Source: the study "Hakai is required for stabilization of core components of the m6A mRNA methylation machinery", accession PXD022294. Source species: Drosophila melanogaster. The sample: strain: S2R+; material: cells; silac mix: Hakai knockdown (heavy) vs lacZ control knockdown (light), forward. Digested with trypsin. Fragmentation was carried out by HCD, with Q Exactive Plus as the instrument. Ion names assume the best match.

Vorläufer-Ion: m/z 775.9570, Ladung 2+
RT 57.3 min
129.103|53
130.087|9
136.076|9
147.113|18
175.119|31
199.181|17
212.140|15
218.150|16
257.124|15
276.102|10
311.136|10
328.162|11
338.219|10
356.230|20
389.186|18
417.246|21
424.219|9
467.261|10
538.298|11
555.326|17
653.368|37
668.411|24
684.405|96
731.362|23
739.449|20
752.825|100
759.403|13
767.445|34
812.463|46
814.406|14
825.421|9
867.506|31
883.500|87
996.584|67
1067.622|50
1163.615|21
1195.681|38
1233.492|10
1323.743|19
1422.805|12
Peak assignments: 175.119 -> y1+ +R, 417.246 -> y3+ +LE, 684.405 -> y6+ +PAV, 812.463 -> y7+ +Q, 883.500 -> y8+ +A, 996.584 -> y9+ +L, 1067.622 -> y10+ +A, 1195.681 -> y11+ +Q, 1323.743 -> y12+ +Q, 1422.805 -> y13+ +V, 356.230 -> b3+ +KVQ, 555.326 -> b5+ +QA, 668.411 -> b6+ +L, 739.449 -> b7+ +A, 867.506 -> b8+ +Q, 653.368 -> y12-H2O++, 338.219 -> b3-H2O+, 467.261 -> b4-NH3+, 538.298 -> b5-NH3+, 767.445 -> precursor-NH3++, 257.124 -> QQ internal, 328.162 -> QQA internal
Rank 1: KVQQALAQPAVLER
Estimated confidence: near certain, 99%
Modifications: none; Chemical formula: C68H119N21O20; Mass error: +3.5 ppm; Intensity explained: 65%; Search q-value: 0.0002; Observed mass: 1549.899 Da; Order not shown by the fragments: P9-V11, L12-E13